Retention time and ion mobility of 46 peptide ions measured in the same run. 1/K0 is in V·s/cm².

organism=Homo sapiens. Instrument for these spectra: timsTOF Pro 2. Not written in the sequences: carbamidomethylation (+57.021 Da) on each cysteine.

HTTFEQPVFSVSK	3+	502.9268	55.7	0.844
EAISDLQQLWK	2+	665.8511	78.8	0.985
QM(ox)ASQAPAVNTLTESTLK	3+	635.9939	59.8	0.990
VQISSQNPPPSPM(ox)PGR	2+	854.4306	42.1	1.085
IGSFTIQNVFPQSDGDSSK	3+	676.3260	79.8	0.877
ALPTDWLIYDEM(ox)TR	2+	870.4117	84.9	1.110
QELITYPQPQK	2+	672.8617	54.4	1.000
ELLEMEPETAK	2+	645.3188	57.7	0.982
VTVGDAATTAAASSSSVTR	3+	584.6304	52.8	0.924
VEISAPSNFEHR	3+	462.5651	47.9	0.818
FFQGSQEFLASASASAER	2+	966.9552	71.4	1.194
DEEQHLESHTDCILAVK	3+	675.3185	53.9	0.958
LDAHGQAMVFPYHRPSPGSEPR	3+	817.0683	49.0	0.983
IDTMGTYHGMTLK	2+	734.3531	53.6	1.078
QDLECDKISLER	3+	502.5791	48.7	0.815
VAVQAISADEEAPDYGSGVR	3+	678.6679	60.3	0.958
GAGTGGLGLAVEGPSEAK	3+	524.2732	58.2	0.870
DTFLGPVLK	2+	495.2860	71.5	0.841
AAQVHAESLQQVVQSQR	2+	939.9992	50.7	1.171
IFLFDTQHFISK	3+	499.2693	79.8	0.831
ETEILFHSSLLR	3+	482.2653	68.9	0.827
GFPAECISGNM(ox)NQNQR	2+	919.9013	47.0	1.092
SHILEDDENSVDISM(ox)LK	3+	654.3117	61.3	0.944
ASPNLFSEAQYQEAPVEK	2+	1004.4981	66.5	1.192
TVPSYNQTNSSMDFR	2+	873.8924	55.0	1.093
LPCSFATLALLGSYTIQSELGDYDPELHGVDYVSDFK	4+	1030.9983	105.9	1.149
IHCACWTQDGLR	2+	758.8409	44.2	1.033
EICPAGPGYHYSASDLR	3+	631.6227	53.5	0.903
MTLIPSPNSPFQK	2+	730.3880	72.7	1.014
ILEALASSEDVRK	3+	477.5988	51.5	0.832
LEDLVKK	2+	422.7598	66.7	0.787
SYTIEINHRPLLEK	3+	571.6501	55.2	0.901
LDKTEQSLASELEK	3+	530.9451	54.8	0.837
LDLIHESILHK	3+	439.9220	59.7	0.771
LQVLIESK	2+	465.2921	60.7	0.848
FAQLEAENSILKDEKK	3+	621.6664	53.4	0.902
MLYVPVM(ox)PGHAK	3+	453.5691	51.9	0.813
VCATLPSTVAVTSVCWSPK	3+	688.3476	79.8	1.025
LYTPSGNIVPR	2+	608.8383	57.4	0.945
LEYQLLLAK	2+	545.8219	71.2	0.933
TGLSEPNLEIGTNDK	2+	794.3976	61.0	1.059
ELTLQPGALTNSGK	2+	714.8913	60.5	1.018
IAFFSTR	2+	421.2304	59.3	0.786
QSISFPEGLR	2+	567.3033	62.8	0.913
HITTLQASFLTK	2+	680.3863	58.5	1.017
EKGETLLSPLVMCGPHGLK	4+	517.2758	68.9	0.876